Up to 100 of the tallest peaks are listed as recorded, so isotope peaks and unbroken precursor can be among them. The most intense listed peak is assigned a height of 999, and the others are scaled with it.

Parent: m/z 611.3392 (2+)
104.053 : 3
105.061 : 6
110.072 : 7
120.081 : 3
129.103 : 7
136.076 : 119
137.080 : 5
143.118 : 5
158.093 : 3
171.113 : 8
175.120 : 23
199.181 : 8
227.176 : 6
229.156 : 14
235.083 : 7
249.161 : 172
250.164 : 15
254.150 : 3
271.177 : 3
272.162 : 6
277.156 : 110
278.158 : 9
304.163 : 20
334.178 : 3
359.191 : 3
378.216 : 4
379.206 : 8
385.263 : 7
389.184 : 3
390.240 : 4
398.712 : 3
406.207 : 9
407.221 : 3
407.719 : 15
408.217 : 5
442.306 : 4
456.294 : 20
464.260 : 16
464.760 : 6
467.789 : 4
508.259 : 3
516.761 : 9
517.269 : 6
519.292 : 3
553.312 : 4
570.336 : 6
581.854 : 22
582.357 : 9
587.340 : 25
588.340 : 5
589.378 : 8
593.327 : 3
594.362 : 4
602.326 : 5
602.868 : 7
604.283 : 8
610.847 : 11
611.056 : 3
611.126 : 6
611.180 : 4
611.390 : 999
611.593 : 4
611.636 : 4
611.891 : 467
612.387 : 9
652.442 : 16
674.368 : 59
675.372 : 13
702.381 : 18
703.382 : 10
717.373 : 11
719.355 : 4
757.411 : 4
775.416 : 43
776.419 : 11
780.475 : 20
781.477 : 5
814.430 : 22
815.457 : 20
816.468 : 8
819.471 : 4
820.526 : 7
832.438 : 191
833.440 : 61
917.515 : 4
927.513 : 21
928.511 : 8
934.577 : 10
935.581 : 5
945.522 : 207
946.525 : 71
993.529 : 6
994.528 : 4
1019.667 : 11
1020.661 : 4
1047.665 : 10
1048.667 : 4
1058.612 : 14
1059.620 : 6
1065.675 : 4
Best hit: YLLGTSMARPL 99%
Modifications: none; Elemental formula: C55H92N14O15S; Theoretical neutral mass: 1220.6587 Da; Error: +4.2 ppm; Bond coverage: 8 of 10; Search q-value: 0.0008; Cleavage: one end was not made by the enzyme; Stretches of unproven order: A8-R9, P10-L11
Explained peaks:
M immonium: 104.053
Y immonium: 136.076
Y immonium 13C: 137.080
internal-LG-CO: 143.118
internal-LG: 171.113
internal-LL-CO: 199.181
internal-LL: 227.176
y2: 229.156
a2: 249.161
a2 13C: 250.164
internal-LGT-H2O: 254.150
internal-LGT: 272.162
b2: 277.156
b2 13C: 278.158
y7-H2O^2: 379.206
b3: 390.240
y8-H2O^2: 407.719
y8-H2O^2 13C: 408.217
y4: 456.294
y9-H2O^2: 464.260
y9-H2O^2 13C: 464.760
y5: 587.340
y5 13C: 588.340
y6: 674.368
y6 13C: 675.372
y7-H2O: 757.411
y7: 775.416
y7 13C: 776.419
y8-H2O: 814.430
y8: 832.438
y8 13C: 833.440
y9-H2O: 927.513
y9-H2O 13C: 928.511
y9: 945.522
y9 13C: 946.525
b9: 993.529
b9 13C: 994.528
y10: 1058.612
y10 13C: 1059.620

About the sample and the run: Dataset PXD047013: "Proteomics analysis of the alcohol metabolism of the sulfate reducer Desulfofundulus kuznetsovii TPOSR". Species of origin: Desulfofundulus sp. TPOSR. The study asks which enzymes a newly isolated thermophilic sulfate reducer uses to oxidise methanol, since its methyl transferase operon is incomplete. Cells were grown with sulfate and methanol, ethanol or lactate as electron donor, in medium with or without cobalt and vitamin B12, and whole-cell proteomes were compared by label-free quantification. The sample: strain: TPOSR (DSM 110707); genome: GCF_011393055.1; material: cells; treatment: lactate (20 mM) as electron donor; time: mid-exponential phase. Peptides were generated by digestion with trypsin. These are HCD spectra acquired on Orbitrap Exploris 480.